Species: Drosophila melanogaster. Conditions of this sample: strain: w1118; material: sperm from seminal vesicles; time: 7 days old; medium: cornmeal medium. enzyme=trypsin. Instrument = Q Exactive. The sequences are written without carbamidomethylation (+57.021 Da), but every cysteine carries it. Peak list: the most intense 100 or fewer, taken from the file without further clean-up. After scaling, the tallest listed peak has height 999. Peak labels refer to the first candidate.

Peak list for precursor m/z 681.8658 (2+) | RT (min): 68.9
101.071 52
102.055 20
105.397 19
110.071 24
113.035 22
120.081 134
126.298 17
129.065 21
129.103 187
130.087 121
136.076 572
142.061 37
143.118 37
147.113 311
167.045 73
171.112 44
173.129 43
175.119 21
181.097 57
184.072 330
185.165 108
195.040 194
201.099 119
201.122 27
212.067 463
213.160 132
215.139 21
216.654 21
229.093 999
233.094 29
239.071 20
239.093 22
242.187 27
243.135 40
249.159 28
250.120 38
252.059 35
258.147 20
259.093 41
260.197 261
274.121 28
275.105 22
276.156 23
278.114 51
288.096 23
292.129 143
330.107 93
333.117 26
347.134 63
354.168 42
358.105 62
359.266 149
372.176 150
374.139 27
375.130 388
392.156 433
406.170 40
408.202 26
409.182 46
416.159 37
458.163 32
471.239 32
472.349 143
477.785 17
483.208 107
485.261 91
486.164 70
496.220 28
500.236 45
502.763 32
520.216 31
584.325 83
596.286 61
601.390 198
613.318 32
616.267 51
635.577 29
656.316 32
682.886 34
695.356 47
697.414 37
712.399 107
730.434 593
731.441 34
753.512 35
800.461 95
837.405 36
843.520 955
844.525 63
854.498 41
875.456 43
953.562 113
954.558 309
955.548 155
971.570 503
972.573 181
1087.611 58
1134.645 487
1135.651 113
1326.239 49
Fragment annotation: 229.093 is b2, 843.520 is y7, 730.434 is y6, 136.076 is imm Y, 971.570 is y8, 1134.645 is y9, 212.067 is b2-NH3, 392.156 is b3, 375.130 is b3-NH3, 147.113 is y1, 954.558 is y8-NH3, 260.197 is y2, 601.390 is y5, 129.103 is y1-H2O, 972.573 is y8 13C, 372.176 is int(IEE), 359.266 is y3, 292.129 is int(YQ), 472.349 is y4, 213.160 is int(LV), 130.087 is y1-NH3, 201.099 is a2, 1135.651 is y9 13C, 953.562 is y8-H2O, 185.165 is int(LV-CO), 485.261 is int(IEEL), 844.525 is y7 13C, 101.071 is imm Q, 616.267 is b5-NH3, 278.114 is int(NY), 500.236 is int(QIEE), 354.168 is int(IEE-H2O), 259.093 is int(EE), 243.135 is int(IE), 406.170 is int(NYQ), 250.120 is int(NY-CO), 731.441 is y6 13C, 520.216 is b4, 242.187 is y2-H2O, 215.139 is int(IE-CO), 102.055 is imm E, 477.785 is y8-NH3 2+
Candidates, best first:
#1 NNYQIEELVLK (prob. 99%)
Modifications: none
Theoretical neutral mass: 1361.7191 Da
Bonds covered: 9 of 10
Protein's organism: Drosophila melanogaster
Order not fixed by the main ion series: none